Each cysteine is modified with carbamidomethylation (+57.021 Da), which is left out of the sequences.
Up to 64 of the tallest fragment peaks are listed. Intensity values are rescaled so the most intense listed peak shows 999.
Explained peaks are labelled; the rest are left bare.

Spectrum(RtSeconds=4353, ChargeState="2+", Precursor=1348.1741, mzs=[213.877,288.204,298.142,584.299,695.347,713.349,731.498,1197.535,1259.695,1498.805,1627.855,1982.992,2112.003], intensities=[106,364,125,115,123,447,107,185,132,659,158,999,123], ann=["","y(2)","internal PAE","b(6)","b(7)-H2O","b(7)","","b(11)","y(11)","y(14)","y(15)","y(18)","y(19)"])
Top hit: KGTPAEEPEEEPAAATESELLVEIR 90%
PTMs: none
Elemental formula: C115H187N29O45
Error: +3.7 ppm
Share of listed intensity explained: 94%
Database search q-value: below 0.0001
Residues whose order the peaks leave open: K1-E6, P8-E10, P12-A14, A15-E23, I24-R25

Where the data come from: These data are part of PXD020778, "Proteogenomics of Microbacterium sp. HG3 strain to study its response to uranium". Organism(s): Microbacterium sp. The sample: strain: HG3. Proteolytic enzyme: trypsin. The peptides were measured on Q Exactive HF.